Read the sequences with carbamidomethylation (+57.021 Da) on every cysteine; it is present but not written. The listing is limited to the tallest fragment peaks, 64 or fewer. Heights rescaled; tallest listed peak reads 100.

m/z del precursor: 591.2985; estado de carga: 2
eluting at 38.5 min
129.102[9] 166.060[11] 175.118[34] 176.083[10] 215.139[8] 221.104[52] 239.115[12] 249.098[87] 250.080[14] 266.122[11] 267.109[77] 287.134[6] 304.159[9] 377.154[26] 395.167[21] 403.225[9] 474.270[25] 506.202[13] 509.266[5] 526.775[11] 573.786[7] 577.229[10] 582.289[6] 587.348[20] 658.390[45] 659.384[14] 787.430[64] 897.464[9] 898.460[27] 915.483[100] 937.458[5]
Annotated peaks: 175.118 y1+, 304.159 y2+, 403.225 y3+, 474.270 y4+, 587.348 y5+, 658.390 y6+, 787.430 y7+, 915.483 y8+, 526.775 y9++, 267.109 b2+, 395.167 b3+, 287.134 y2-NH3+, 897.464 y8-H2O+, 898.460 y8-NH3+, 249.098 b2-H2O+, 377.154 b3-H2O+, 506.202 b4-H2O+, 577.229 b5-H2O+, 239.115 a2+, 582.289 precursor-H2O++, 266.122 HQ internal
Possible sequences: {"EHQEALAVER": "99%"}
Chemical formula: C49H80N16O18; Calculated mass: 1180.5836 Da; Precursor error: -1.0 ppm; Bond coverage: 9 of 9; Organism: Rattus norvegicus; Precursor neutral mass: 1180.582 Da

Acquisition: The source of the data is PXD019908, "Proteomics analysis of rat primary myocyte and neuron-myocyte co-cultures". Sample from Rattus norvegicus. Cell lysates run briefly into SDS-PAGE, in-gel reduction, alkylation and trypsin digestion; nanoLC on 50 cm C18 column with 2 h gradient, Q Exactive label-free DDA. The protein sample was treated with trypsin for digestion. Data acquired on Q Exactive.